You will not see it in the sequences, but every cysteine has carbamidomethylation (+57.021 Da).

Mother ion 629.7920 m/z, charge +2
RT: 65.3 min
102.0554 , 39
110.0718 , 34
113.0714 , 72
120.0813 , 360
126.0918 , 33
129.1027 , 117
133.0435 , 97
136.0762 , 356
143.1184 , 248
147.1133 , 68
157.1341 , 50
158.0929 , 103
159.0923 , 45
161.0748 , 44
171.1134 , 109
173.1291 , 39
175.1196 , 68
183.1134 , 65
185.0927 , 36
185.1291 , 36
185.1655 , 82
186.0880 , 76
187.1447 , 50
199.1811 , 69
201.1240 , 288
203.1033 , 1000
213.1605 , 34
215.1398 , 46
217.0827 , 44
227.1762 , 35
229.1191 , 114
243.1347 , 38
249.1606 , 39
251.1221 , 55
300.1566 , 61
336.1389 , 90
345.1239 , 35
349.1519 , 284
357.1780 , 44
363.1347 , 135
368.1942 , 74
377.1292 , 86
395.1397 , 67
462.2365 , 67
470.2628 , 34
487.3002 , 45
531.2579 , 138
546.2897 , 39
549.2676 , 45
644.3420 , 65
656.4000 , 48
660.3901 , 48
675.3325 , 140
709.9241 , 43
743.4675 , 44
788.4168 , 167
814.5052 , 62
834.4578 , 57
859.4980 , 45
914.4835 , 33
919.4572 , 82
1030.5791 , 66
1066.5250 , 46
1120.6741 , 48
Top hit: NAYISIFSCPS
Estimated confidence: 99%
PTMs: only the fixed ones
Chemical formula: C56H83N13O18S
Calculated monoisotopic mass: 1257.5700 Da
Intensity explained: 54%
Bonds covered: 6 of 10
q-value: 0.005
Cleavage: one end was not made by the enzyme
Peak annotations:
203.10 → y2
363.13 → y3
186.09 → b2
349.15 → b3
462.24 → b4
549.27 → b5
185.09 → y2-H2O
345.12 → y3-H2O
531.26 → b5-H2O
644.34 → b6-H2O
158.09 → a2
173.13 → internal-IS-CO
183.11 → internal-IS-H2O
201.12 → internal-IS
377.13 → internal-FSC-H2O
395.14 → internal-FSC
120.08 → immonium F
133.04 → immonium C(cam)
136.08 → immonium Y

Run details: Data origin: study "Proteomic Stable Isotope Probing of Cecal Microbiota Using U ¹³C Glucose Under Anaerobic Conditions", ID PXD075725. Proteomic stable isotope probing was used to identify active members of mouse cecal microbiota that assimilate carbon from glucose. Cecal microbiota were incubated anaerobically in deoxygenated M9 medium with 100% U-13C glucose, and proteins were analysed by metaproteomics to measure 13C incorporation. The protease here was trypsin. Acquisition: HCD on Orbitrap Fusion Lumos.